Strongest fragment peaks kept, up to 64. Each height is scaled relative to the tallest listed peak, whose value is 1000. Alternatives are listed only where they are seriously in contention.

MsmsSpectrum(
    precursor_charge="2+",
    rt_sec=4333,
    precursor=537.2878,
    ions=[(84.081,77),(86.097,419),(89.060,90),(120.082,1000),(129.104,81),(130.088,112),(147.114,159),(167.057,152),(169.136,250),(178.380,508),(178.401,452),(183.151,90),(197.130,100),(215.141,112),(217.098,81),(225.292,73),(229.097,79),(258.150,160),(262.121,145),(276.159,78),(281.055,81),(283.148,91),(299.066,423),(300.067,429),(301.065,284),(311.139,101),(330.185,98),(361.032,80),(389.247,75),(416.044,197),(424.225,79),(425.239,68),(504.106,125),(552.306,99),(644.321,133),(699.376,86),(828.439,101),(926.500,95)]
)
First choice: FNLFYIEK (99%)
Elemental formula: C54H76N10O13 | Monoisotopic mass: 1072.5593 Da | Intensity explained: 39% | Bonds covered: 7 of 7 | Protein: Desmocollin-1 (DSC1, Q08554) | Protein positions: 182-189 | Organism: Homo sapiens | Neutral mass: 1072.561 Da | Specificity: one end was not made by the enzyme | Residues the ladder does not order: none
Peak annotations: [(84.081, "imm(K-NH3)"), (86.097, "imm(L/I)"), (120.082, "imm(F)"), (129.104, "y(1)-H2O"), (130.088, "y(1)-NH3"), (147.114, "y(1)"), (258.150, "y(2)-H2O"), (262.121, "b(2)"), (276.159, "y(2)"), (389.247, "y(3)"), (424.225, "internal-LFY"), (552.306, "y(4)"), (699.376, "y(5)"), (926.500, "y(7)")]

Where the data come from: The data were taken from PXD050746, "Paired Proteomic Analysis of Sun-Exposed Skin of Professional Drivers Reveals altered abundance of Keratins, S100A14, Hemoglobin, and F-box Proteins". The sample was sourced from Homo sapiens. Sample conditions: material: facial skin (microdermabrasion sample). Enzymatic digestion was performed using trypsin. Mass spectrometer: Orbitrap Fusion Lumos. Fragmentation method: HCD.